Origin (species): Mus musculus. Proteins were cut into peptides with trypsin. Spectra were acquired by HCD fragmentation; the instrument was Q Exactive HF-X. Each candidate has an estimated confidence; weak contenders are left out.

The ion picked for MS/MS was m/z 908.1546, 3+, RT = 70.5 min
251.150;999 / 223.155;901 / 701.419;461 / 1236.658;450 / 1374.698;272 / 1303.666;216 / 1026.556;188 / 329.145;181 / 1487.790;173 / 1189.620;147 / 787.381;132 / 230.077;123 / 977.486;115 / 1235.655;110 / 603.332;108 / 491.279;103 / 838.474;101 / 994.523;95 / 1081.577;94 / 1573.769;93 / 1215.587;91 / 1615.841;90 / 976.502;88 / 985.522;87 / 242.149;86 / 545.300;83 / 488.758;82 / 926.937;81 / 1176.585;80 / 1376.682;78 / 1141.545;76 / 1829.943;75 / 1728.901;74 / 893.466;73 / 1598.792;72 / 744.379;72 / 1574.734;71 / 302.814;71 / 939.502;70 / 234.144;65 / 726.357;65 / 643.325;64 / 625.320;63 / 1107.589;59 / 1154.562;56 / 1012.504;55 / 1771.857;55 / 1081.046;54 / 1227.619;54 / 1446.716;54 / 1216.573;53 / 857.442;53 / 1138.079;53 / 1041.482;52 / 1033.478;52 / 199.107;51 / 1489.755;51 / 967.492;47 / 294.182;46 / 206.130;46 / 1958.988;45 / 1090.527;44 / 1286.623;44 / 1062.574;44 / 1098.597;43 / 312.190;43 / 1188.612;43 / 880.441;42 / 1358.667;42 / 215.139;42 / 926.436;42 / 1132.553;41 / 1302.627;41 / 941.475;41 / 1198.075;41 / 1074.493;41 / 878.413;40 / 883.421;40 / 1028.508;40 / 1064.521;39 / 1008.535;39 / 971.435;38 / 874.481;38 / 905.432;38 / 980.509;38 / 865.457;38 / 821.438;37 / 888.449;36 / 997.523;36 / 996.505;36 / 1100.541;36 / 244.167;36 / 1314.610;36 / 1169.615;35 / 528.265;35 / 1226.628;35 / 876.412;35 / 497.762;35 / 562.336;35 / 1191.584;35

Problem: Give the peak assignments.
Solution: y2 +SK at 234.14, y5 +GSL at 491.28, y7 +PI at 701.42, y8 +H at 838.47, y10 +ST at 1026.56, y11 +Y at 1189.62, y12 +N at 1303.67, y13 +A at 1374.70, y14 +L at 1487.79, y15 +Q at 1615.84, y16 +L at 1728.90, y17 +T at 1829.94, y18 +E at 1958.99, y20(2+) +TT at 1081.05, y23(2+) +PTI at 1236.66, b2 +HL at 251.15, b5 +PTI at 562.34, b8 +TTE at 893.47, b9 +T at 994.52, b9(2+) at 497.76, b10 +L at 1107.59, b11 +Q at 1235.66, b22(2+) at 1188.61, y8-NH3 at 821.44, y10-H2O at 1008.54, y12-NH3 at 1286.62, y12-H2O(2+) at 643.33, y15-NH3 at 1598.79, b9-H2O at 976.50, b9-H2O(2+) at 488.76, b10-H2O(2+) at 545.30, a2 at 223.16, int(PT) at 199.11, int(TI) at 215.14, int(LQ) at 242.15, int(LPT-H2O) at 294.18, int(LPT) at 312.19

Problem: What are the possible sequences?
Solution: HLPTITTETLQLANYSTHPIGSLSK - 99%

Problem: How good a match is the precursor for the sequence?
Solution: Calculated m/z 908.1519 implies an error of +3.0 ppm.